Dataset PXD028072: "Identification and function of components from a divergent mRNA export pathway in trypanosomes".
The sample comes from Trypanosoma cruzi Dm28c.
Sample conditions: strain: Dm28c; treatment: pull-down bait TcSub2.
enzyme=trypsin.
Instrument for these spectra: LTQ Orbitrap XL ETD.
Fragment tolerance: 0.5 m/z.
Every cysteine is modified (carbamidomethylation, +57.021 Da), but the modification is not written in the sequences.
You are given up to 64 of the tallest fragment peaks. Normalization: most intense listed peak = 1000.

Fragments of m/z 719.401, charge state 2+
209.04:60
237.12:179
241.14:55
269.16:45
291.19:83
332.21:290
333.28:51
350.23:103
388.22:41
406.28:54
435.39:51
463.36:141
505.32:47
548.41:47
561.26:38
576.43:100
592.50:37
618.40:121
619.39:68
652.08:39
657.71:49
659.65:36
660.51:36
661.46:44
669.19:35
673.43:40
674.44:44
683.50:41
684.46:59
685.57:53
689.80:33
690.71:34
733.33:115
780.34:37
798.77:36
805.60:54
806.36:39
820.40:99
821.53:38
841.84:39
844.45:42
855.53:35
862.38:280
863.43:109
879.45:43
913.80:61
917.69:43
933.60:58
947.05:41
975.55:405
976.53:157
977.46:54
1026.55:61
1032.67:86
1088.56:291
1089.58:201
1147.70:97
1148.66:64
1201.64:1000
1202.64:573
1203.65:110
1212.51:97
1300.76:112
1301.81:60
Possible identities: {"HVLILEDIVDSGK": "near certain, 99%"}
PTMs: none
Elemental formula: C64H108N16O21
Calculated monoisotopic mass: 1436.7875 Da
Matched intensity: 75%
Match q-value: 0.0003
Observed mass: 1436.787 Da
Stretches of unproven order: S11-K13
Peak assignments: 1201.64 -> y11, 1202.64 -> y11 13C, 975.55 -> y9, 1088.56 -> y10, 332.21 -> b3-H2O, 862.38 -> y8, 1089.58 -> y10 13C, 237.12 -> b2, 976.53 -> y9 13C, 463.36 -> b4, 618.40 -> y6, 733.33 -> y7, 1300.76 -> y12, 863.43 -> y8 13C, 350.23 -> b3, 576.43 -> b5, 820.40 -> b7, 1147.70 -> b10, 1032.67 -> b9, 291.19 -> y3, 1148.66 -> b10 13C, 1301.81 -> y12 13C, 933.60 -> b8, 406.28 -> y4, 435.39 -> a4, 548.41 -> a5, 505.32 -> y5, 844.45 -> y8-H2O, 388.22 -> y4-H2O, 821.53 -> b7 13C